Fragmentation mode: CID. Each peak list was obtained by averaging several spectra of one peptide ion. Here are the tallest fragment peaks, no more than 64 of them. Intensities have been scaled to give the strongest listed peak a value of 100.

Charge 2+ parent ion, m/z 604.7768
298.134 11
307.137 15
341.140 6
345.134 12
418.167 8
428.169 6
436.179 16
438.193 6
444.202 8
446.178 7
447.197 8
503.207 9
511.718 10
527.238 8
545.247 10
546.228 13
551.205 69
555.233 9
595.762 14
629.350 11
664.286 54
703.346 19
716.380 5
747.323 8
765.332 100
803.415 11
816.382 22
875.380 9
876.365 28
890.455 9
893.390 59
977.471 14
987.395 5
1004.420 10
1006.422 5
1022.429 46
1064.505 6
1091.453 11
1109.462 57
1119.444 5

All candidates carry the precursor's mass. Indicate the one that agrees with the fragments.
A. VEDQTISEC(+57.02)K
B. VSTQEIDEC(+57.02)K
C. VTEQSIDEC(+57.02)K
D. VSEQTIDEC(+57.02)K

D - VSEQTIDEC(+57.02)K. Ion matches (b and y): 4 for A, 9 for B, 7 for C and 13 for D.

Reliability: very strong, 99%
Fragment matches:
m/z 765.332: y6
m/z 551.205: y4
m/z 893.390: y7
m/z 1109.462: y9
m/z 664.286: y5
m/z 1022.429: y8
m/z 876.365: y7-NH3
m/z 436.179: y3
m/z 307.137: y2
m/z 595.762: precursor-H2O(2+)
m/z 546.228: y9-H2O(2+)
m/z 345.134: int SEQ
m/z 1091.453: y9-H2O
m/z 298.134: b3-H2O
m/z 1004.420: y8-H2O
m/z 511.718: y8(2+)
m/z 545.247: b5
m/z 875.380: y7-H2O
m/z 503.207: y8-NH3(2+)
m/z 555.233: y9(2+)
m/z 447.197: y7(2+)
m/z 527.238: b5-H2O
m/z 747.323: y6-H2O
m/z 444.202: b4
m/z 418.167: y3-H2O
m/z 446.178: int SEQT
m/z 438.193: y7-H2O(2+)